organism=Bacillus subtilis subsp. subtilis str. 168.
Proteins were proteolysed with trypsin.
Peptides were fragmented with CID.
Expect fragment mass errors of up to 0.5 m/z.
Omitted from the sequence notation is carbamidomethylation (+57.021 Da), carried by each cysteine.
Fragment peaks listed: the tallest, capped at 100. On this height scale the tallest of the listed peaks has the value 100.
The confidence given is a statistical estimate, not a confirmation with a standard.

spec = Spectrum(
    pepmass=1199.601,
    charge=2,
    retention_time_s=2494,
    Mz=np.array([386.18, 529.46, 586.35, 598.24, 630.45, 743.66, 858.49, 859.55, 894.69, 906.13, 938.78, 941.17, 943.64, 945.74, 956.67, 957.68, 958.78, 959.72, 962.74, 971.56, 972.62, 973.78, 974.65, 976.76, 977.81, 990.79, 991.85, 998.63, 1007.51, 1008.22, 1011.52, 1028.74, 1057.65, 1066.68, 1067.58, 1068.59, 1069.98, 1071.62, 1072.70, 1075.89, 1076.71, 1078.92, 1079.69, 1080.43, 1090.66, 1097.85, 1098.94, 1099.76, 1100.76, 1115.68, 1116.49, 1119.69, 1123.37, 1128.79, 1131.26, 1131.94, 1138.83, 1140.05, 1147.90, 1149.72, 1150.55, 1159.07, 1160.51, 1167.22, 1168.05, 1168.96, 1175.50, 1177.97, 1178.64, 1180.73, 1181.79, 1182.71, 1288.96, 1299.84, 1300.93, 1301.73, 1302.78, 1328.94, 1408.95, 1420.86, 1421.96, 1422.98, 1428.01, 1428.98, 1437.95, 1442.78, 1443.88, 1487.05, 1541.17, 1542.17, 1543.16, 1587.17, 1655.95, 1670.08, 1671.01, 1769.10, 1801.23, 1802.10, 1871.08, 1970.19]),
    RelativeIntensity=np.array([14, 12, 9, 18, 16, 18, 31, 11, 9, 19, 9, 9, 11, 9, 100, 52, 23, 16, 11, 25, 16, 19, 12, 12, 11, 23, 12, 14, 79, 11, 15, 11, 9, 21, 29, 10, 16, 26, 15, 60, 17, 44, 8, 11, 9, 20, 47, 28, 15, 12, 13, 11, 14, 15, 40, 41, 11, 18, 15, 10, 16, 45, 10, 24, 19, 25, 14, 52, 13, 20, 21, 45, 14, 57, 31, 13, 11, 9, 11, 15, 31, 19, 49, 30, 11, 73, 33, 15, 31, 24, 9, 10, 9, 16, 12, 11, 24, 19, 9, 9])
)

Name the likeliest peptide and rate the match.
#1 TFHPDMEIKVEDNVLTVARPS	very high

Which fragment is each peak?
b3 386.18 | y5 529.46 | y6 630.45 | y7 743.66 | b7 858.49 | b7 M+1 859.55 | a8 943.64 | y9 956.67 | y9 M+1 957.68 | b8 971.56 | b8 M+1 972.62 | y18^2+ 1007.51 | y10 or a9 1071.62 | y19^2+ 1075.89 | b19^2+ 1098.94 | b10-H2O 1180.73 | b10-NH3 1181.79 | y12 1299.84 | y12 M+1 1300.93 | y13 1428.01 | y13 M+1 1428.98 | b12 1442.78 | b12 M+1 1443.88 | y14 1541.17 | y14 M+1 1542.17 | b14 1655.95 | y15 1670.08 | y15 M+1 1671.01 | b15 1769.10 | y16 1801.23 | y16 M+1 1802.10

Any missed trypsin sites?
1 missed, following K9.

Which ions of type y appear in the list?
y5, y6, y7, y9, y12, y13, y14, y15, y16, y18 and y19.

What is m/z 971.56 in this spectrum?
Assignment for m/z 971.56: b8, i.e. the first 8 residues (TFHPDMEI), charge 1+.

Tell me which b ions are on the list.
b3, b7, b8, b12, b14, b15 and b19.